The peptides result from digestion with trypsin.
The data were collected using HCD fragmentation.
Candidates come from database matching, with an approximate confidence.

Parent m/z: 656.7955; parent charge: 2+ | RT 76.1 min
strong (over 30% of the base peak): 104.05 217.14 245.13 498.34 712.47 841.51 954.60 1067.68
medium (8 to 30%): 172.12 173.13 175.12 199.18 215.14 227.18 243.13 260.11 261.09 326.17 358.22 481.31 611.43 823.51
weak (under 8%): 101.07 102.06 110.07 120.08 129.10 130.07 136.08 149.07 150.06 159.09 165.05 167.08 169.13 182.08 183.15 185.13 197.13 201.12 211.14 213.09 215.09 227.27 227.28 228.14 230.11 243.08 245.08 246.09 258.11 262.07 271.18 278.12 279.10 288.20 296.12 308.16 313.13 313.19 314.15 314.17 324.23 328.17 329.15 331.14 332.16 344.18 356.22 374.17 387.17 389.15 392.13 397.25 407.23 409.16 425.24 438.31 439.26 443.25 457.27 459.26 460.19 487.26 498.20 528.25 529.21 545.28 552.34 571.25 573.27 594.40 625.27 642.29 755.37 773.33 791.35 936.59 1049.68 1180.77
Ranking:
1. MQEALMSLMQM	0.90
Mods: none
Monoisotopic mass: 1311.5695 Da
Precursor error: +5.3 ppm
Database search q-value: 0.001
Neutral mass: 1311.576 Da
Ions assigned:
101.07: immonium Q
102.06: immonium E
104.05: immonium M
150.06: y1
243.08: b2-17
260.11: b2
261.09: y2-17
278.12: y2
389.15: b3
392.13: y3-17
409.16: y3
460.19: b4
545.28: a5
573.27: b5
773.33: b7-18
791.35: b7